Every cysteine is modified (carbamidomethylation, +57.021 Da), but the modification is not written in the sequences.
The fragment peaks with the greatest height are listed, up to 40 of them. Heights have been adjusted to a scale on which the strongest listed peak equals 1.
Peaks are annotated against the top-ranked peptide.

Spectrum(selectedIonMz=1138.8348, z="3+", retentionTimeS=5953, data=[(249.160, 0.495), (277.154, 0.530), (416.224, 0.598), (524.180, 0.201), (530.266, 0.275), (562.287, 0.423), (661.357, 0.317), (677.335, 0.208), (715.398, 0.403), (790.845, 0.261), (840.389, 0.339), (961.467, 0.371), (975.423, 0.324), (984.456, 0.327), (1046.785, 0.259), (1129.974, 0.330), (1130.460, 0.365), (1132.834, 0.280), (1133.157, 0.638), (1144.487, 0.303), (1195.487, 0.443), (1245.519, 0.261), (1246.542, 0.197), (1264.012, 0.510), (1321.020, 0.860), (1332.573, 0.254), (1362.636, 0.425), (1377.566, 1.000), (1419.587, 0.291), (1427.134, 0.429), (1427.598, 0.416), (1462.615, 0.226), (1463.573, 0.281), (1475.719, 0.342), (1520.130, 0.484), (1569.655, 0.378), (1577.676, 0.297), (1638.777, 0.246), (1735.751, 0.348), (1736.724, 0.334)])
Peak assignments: -
Proposed peptide: unassigned
Measured neutral mass: 3413.483 Da

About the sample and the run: Digestion: trypsin.